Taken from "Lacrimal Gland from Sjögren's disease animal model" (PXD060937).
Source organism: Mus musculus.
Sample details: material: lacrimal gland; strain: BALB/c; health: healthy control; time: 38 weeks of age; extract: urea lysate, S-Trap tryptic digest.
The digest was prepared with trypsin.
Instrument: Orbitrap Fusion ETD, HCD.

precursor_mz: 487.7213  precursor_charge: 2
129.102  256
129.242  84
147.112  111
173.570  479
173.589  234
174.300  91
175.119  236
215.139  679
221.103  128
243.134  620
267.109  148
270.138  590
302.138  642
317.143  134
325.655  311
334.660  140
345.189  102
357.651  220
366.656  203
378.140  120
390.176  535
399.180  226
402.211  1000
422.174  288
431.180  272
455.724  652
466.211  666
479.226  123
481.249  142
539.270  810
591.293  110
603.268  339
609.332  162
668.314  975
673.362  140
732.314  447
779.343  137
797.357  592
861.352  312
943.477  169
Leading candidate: IEEHGSM[Oxidation]R (0.99)
Modified residues: oxidation on M7; Elemental formula: C38H63N13O15S; Calculated monoisotopic mass: 973.4287 Da; Precursor mass error: -0.7 ppm; Bond coverage: 5 of 7; Precursor neutral mass: 973.428 Da; Order not shown by the fragments: G5-M7
Annotation: 402.211: y4-CH4SO; 668.314: y6-CH4SO; 539.270: y5-CH4SO; 215.139: a2; 466.211: y4; 455.724: precursor-CH4SO++; 302.138: y5++; 243.134: b2; 797.357: y7-CH4SO; 270.138: y5-CH4SO++; 732.314: y6; 603.268: y5; 861.352: y7; 422.174: y7-H2O++; 431.180: y7++; 175.119: y1; 399.180: y7-CH4SO++; 357.651: y6-H2O++; 366.656: y6++; 334.660: y6-CH4SO++; 345.189: y3-CH4SO